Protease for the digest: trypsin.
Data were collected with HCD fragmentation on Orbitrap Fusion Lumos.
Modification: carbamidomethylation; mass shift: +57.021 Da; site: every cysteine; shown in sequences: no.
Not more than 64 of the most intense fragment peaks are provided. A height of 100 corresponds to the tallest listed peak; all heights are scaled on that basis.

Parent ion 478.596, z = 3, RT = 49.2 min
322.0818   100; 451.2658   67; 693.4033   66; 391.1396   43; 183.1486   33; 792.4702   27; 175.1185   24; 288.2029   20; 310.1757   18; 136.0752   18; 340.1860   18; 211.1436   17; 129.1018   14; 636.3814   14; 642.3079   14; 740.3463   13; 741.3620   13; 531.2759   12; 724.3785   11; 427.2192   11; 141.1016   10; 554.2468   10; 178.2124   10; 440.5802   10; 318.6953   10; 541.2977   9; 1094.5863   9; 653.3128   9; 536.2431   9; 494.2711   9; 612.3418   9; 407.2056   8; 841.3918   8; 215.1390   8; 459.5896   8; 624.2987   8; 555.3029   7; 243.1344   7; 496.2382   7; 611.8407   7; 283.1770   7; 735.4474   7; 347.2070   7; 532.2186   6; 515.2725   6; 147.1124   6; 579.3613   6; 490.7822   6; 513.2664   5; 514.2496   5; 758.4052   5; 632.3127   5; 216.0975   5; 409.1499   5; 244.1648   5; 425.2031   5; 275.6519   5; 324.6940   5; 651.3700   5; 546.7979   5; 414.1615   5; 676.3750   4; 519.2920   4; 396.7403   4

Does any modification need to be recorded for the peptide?
Yes. What should be reported: a diglycine remnant of ubiquitin on K8.

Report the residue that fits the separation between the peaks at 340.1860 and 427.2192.
Observed difference: 87.0332. Matching residue: serine (S). Residue mass: 87.0320.

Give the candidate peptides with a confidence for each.
PLESSQVK(+114.04)YLR
Chance of being right: 0.99
Next best: none

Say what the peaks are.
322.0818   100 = ?; 451.2658   67 = y3; 693.4033   66 = y4; 391.1396   43 = ?; 183.1486   33 = a2; 792.4702   27 = y5; 175.1185   24 = y1; 288.2029   20 = y2; 310.1757   18 = ?; 136.0752   18 = imm. Y; 340.1860   18 = b3; 211.1436   17 = b2; 129.1018   14 = ?; 636.3814   14 = ?; 642.3079   14 = b6; 740.3463   13 = ?; 741.3620   13 = ?; 531.2759   12 = ?; 724.3785   11 = ?; 427.2192   11 = b4; 141.1016   10 = ?; 554.2468   10 = ?; 178.2124   10 = ?; 440.5802   10 = ?; 318.6953   10 = ?; 541.2977   9 = ?; 1094.5863   9 = y8; 653.3128   9 = ?; 536.2431   9 = ?; 494.2711   9 = ?; 612.3418   9 = ?; 407.2056   8 = ?; 841.3918   8 = ?; 215.1390   8 = int LE-CO; 459.5896   8 = ?; 624.2987   8 = b6-H2O; 555.3029   7 = ?; 243.1344   7 = int LE; 496.2382   7 = b5-H2O; 611.8407   7 = ?; 283.1770   7 = ?; 735.4474   7 = ?; 347.2070   7 = y4++; 532.2186   6 = ?; 515.2725   6 = ?; 147.1124   6 = ?; 579.3613   6 = ?; 490.7822   6 = ?; 513.2664   5 = ?; 514.2496   5 = b5; 758.4052   5 = ?; 632.3127   5 = ?; 216.0975   5 = int SQ; 409.1499   5 = ?; 244.1648   5 = ?; 425.2031   5 = ?; 275.6519   5 = ?; 324.6940   5 = ?; 651.3700   5 = ?; 546.7979   5 = ?; 414.1615   5 = ?; 676.3750   4 = y4-NH3; 519.2920   4 = int K(+114.04)YL; 396.7403   4 = y5++

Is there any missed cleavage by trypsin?
None were missed.